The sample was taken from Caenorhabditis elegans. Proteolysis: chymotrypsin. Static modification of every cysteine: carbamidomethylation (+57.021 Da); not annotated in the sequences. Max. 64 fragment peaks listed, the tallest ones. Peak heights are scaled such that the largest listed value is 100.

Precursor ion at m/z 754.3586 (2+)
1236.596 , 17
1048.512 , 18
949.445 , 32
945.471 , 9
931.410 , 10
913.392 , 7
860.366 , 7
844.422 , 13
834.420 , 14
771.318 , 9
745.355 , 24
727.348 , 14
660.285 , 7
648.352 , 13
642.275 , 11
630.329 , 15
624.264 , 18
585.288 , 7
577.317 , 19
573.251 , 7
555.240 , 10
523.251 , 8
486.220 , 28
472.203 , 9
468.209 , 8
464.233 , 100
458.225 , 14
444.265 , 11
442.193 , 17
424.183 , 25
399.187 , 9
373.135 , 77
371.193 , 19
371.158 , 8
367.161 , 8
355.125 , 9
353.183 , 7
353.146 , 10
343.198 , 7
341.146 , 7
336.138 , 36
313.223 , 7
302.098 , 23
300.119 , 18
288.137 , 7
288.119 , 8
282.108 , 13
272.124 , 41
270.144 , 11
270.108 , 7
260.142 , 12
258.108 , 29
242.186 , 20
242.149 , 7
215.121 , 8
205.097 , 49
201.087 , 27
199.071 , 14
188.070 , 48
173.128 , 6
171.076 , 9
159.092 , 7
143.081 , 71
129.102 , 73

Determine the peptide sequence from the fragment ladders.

The neutral mass of the precursor (m/z 754.3586, 2+) is 1506.703 Da.

y ladder as read from the C-terminus, with water plus a proton (19.018) as the base:
y1 205.097: +186.079 = W
y2 336.138: +131.041 = M
y3 464.233: +128.095 = K
y4 577.317: +113.084 = L/I
y5 648.352: +71.035 = A
y 834.420: +186.068 = maybe W, or A + D, or E + G; order not shown
y 949.445: +115.025 = D
y 1048.512: +99.067 = V
y 1236.596: +188.084 = maybe S + T; order not shown
Last y -> MH+ (whole peptide): 271.11 = maybe D + R; order not shown

b series | from N-terminus | start H+ (1.007):
b2 143.081: +142.074 = maybe A + A
b3 272.124: +129.043 = E
b 860.366: +588.242 = a gap, left open

Partial sequence: [142.074 Da]E[188.084 Da]VD[186.068 Da]ALKMW. Any L could be I.

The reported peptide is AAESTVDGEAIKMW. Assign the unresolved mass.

142.074 = AA (calculated 142.074)
188.084 = ST (calculated 188.080)
186.068 = GE (calculated 186.064)
Peptide mass: 1506.702 Da (calculated).

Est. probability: 99%
Annotation: 143.081: b2; 159.092: imm. W; 201.087: internal-AE; 205.097: y1; 242.186: internal-IK; 258.108: internal-GEA; 260.142: internal-KM; 270.108: internal-AES-18; 272.124: b3; 288.119: internal-AES; 302.098: internal-DGE; 313.223: internal-AIK; 336.138: y2; 341.146: b4-18; 371.193: internal-GEAI; 373.135: internal-DGEA; 442.193: b5-18; 444.265: internal-AIKM; 464.233: y3; 577.317: y4; 648.352: y5; 745.355: prec-18^2; 834.420: y7; 860.366: b9; 913.392: b10-18; 949.445: y8; 1048.512: y9; 1236.596: y11